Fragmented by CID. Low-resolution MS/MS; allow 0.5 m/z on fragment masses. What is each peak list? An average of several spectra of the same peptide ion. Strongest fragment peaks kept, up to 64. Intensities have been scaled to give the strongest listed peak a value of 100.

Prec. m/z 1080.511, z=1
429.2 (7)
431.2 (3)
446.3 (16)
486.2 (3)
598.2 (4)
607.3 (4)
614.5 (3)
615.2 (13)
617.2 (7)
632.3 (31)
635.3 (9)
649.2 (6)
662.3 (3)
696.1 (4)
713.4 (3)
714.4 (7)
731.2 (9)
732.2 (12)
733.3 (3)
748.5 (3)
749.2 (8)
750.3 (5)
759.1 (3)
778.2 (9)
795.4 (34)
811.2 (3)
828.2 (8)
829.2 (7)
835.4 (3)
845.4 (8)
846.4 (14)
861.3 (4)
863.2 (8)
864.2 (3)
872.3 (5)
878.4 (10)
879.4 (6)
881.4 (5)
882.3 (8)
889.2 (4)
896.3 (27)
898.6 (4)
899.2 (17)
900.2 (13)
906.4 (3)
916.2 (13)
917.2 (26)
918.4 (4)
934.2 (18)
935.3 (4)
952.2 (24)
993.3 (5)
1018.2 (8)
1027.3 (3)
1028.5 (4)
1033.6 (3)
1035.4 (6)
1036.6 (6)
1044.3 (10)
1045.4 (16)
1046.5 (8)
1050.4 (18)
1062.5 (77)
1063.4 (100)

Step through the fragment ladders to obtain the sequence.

The precursor, m/z 1080.511 with charge state 1+, has neutral mass 1079.504 Da.

y ions: C-terminus first, starting mass water plus a proton (19.018):
y ion 446.3: +427.3 = an unresolved gap
y ion 632.3: +186.0 = W
y ion 795.4: +163.1 = Y
y ion 896.3: +100.9 = T
Whole peptide (MH+) minus the last y ion: 184.2 = a gap (could be A + L/I, or P + S, in either order)

b-ion ladder, read starting at the N-terminus, from a single proton (1.007):
b ion 635.3: +634.3 = an unresolved gap
b ion 749.2: +113.9 = N
b ion 863.2: +114.0 = N
b ion 934.2: +71.0 = A
MH+ minus water minus the last b ion: 128.3 = K/Q

From these steps alone: [184.2]TYWNNA(K/Q).

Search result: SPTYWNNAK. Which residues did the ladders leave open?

184.2 Da is SP, whose residues add up to 184.085.
The whole peptide comes to 1079.504 Da, against 1079.504 measured.

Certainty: 99%
Identified fragments: y4 at 446.3, y5-NH3 at 615.2, y5 at 632.3, b5 at 635.3, b6-H2O at 731.2, b6 at 749.2, y6 at 795.4, b7 at 863.2, b7 13C at 864.2, y7-H2O at 878.4, y7-H2O 13C at 879.4, y7 at 896.3, b8-H2O at 916.2, b8 at 934.2, b8 13C at 935.3, precursor-H2O at 1062.5, precursor-NH3 at 1063.4